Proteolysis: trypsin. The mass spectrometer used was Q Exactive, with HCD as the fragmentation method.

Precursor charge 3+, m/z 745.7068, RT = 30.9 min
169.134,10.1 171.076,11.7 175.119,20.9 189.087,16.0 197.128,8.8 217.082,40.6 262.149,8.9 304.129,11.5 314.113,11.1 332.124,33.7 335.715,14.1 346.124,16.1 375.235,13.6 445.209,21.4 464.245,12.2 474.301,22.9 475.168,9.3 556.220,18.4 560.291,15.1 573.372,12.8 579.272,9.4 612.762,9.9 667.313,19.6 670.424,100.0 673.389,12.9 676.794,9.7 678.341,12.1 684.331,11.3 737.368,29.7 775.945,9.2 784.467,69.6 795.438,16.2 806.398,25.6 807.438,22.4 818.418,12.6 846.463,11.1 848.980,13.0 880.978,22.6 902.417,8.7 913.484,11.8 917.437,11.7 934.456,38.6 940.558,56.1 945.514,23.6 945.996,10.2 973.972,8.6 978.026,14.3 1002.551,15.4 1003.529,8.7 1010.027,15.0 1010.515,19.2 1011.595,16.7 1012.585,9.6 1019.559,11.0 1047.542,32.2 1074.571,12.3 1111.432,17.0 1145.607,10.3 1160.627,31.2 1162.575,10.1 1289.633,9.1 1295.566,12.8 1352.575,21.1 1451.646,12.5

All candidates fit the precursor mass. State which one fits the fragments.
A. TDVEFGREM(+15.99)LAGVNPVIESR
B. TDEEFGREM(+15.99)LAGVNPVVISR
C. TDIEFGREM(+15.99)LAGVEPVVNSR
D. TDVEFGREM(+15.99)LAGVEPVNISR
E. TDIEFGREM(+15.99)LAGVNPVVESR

Answer: B
The counts of b and y ions that match are 4 for A, 23 for B, 4 for C, 5 for D and 4 for E.

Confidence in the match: secure, 99%
Marked peaks: 169.134 internal PV-CO; 175.119 y1+; 189.087 a2+; 197.128 internal PV; 217.082 b2+; 262.149 y2+; 335.715 y6++; 346.124 b3+; 375.235 y3+; 474.301 y4+; 475.168 b4+; 556.220 b9++; 573.372 y5+; 612.762 b10++; 670.424 y6+; 676.794 b12++; 784.467 y7+; 807.438 y15++; 848.980 y16-CH4SO++; 880.978 y16++; 940.558 y9+; 978.026 y18-CH4SO++; 1010.027 y18++; 1011.595 y10+; 1111.432 b9+; 1295.566 b11+; 1352.575 b12+; 1451.646 b13+